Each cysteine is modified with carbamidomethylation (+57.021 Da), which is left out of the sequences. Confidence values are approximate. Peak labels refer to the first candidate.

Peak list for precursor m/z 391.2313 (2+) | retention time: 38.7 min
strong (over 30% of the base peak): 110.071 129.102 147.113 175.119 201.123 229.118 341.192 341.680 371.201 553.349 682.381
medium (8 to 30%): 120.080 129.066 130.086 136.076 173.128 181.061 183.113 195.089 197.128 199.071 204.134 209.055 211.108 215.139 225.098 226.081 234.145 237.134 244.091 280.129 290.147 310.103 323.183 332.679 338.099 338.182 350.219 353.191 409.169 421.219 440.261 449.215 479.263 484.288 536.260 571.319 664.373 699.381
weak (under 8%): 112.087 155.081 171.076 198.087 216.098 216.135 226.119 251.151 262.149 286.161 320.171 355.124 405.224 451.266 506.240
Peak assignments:
imm(H): 110.071
y1-18: 129.102
y1-17: 130.086
y1: 147.113
internal HG: 195.089
a2: 201.123
y2: 204.134
b2-18: 211.108
b2: 229.118
internal VH: 237.134
y3-18: 323.183
y3: 341.192
internal LVH: 350.219
y4: 440.261
internal ELVH: 479.263
y5: 553.349
y6-18: 664.373
y6: 682.381
Hits:
1. VELVHGK [99%]
Modified residues: none
Elemental formula: C35H60N10O10
Theoretical neutral mass: 780.4494 Da
Share of listed intensity explained: 51%
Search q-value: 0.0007
From protein: Cytoskeleton-associated protein 5 (Ckap5, A2AGT5)
Taxon: Mus musculus
Observed mass: 780.448 Da
Order taken from the database: none
Likely co-fragmented peptide: ENEVQSLHSK (3+, m/z 390.86): y2 234.145, b2 244.091, y3 371.201, y4 484.288, y5 571.319, y6 699.381

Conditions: Taxonomy: Mus musculus. The digestion used trypsin. Instrument: Orbitrap Exploris 480 (fragmentation by HCD).